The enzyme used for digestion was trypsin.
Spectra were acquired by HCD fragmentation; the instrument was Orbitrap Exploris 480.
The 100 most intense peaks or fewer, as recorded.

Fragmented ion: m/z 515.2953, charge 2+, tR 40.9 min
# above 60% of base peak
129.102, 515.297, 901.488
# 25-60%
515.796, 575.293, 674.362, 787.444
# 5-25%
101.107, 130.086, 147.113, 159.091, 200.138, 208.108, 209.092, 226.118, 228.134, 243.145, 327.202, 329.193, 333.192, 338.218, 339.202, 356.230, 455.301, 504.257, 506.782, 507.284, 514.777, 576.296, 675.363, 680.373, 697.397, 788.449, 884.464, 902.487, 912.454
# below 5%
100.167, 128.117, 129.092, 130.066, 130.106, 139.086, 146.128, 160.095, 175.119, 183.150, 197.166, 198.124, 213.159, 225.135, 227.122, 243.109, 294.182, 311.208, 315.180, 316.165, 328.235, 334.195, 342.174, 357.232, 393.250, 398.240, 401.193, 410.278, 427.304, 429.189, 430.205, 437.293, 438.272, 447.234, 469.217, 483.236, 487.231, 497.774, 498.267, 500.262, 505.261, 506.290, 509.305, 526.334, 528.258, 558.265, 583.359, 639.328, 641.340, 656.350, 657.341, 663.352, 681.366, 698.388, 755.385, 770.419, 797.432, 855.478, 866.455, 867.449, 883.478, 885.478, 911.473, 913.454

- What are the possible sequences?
  KNIVAGNWK
Reliability: 99%

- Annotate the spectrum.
  101.107 (a1); 129.102 (y1-18); 130.086 (y1-17); 130.106 (y1-18 iso1); 147.113 (y1); 159.091 (imm(W)); 160.095 (imm(W) iso1); 200.138 (internal-NI-28); 213.159 (internal-IV); 225.135 (b2-18); 226.118 (b2-17); 227.122 (b2-17 iso1); 228.134 (internal-NI); 243.109 (internal-AGN); 243.145 (b2); 315.180 (y2-18); 316.165 (y2-17); 327.202 (internal-NIV); 328.235 (a3); 333.192 (y2); 334.195 (y2 iso1); 338.218 (b3-18); 339.202 (b3-17); 342.174 (internal-VAGN); 356.230 (b3); 357.232 (b3 iso1); 398.240 (internal-NIVA); 427.304 (a4); 429.189 (internal-AGNW); 430.205 (y3-17); 438.272 (b4-17); 447.234 (y3); 455.301 (b4); 487.231 (y4-17); 504.257 (y4); 505.261 (y4 iso1); 506.290 (p-18(2+)); 506.782 (p-17(2+)); 507.284 (p-17(2+) iso1); 509.305 (b5-17); 515.297 (p(2+)); 515.796 (p(2+) iso1); 526.334 (b5); 558.265 (y5-17); 575.293 (y5); 576.296 (y5 iso1); 583.359 (b6); 657.341 (y6-17); 674.362 (y6); 675.363 (y6 iso1); 680.373 (b7-17); 697.397 (b7); 770.419 (y7-17); 787.444 (y7); 788.449 (y7 iso1); 855.478 (a8); 866.455 (b8-17); 883.478 (b8); 884.464 (y8-17); 901.488 (y8); 902.487 (y8 iso1)

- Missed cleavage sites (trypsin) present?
  It contains 1, located after K1.